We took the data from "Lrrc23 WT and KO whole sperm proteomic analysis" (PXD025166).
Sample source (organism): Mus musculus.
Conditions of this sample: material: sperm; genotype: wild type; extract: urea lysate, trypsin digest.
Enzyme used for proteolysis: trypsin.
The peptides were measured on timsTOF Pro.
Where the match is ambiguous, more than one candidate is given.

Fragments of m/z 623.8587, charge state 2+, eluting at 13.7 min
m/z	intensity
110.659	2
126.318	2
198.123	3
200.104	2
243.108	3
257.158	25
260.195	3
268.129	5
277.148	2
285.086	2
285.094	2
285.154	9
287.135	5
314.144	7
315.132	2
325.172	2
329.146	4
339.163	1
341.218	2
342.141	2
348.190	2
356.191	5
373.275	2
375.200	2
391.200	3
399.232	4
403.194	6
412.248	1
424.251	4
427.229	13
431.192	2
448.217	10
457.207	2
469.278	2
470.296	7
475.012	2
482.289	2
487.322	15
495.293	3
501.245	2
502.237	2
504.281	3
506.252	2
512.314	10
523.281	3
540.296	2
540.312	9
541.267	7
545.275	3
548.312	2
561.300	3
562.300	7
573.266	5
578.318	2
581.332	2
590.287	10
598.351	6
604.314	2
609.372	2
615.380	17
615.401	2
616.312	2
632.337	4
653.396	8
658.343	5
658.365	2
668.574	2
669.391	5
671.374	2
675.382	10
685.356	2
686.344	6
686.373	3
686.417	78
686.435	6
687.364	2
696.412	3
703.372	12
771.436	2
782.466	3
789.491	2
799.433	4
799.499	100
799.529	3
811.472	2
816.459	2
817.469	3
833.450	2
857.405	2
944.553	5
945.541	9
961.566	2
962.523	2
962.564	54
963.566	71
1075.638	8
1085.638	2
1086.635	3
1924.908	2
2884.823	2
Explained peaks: int AQ 200.104 | int QN 243.108 | a2 257.158 | y2 260.195 | b2-NH3 268.129 | b2 285.154 | int AQN 314.144 | int NLL 341.218 | int YLA 348.190 | int QNL 356.191 | y3 373.275 | int LAQN 427.229 | b3-NH3 431.192 | b3 448.217 | y4-NH3 470.296 | y4 487.322 | b4 561.300 | y5-NH3 598.351 | y5 615.380 | b5 632.337 | y6-NH3 669.391 | y6 686.417 | y7-NH3 782.466 | y7 799.499 | b7-NH3 857.405 | y8-NH3 945.541 | y8 962.564 | y9 1075.638
Best match: [+57.0215]-NLYLAQNLLK (moderate)